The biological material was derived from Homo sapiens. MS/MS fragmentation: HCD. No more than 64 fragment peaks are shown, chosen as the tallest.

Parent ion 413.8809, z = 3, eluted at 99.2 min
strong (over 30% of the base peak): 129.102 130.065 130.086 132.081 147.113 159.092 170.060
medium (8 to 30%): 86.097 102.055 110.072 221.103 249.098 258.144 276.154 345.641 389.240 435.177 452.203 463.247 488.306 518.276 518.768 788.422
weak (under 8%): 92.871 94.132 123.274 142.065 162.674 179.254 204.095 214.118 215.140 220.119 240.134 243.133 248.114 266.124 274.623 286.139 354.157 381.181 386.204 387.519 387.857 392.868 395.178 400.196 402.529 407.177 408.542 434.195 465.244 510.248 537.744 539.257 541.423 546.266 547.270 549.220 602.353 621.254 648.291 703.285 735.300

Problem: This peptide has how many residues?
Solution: Its length is 9 residues.

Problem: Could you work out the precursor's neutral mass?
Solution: Computed: 1238.621 Da. Method: (m/z − 1.00728) × 3.

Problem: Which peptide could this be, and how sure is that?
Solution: WQHWNVLEK
Chance of being right: 99%

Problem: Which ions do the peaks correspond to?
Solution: {"imm(L/I)": 86.10, "imm(E)": 102.06, "imm(H)": 110.07, "y1-H2O": 129.10, "y1-NH3": 130.09, "y1": 147.11, "imm(W)": 159.09, "internal NV": 214.12, "internal LE-CO": 215.14, "internal LE": 243.13, "y2-H2O": 258.14, "internal QH": 266.12, "y2": 276.15, "y6-NH3^2": 386.20, "y3": 389.24, "internal WNV": 400.20, "b3-H2O": 434.20, "b3-NH3": 435.18, "b3": 452.20, "y7^2": 463.25, "y4": 488.31, "y8-H2O^2": 518.28, "y8-NH3^2": 518.77, "b8^2": 547.27, "y5": 602.35, "b4-NH3": 621.25, "b5-NH3": 735.30, "y6": 788.42}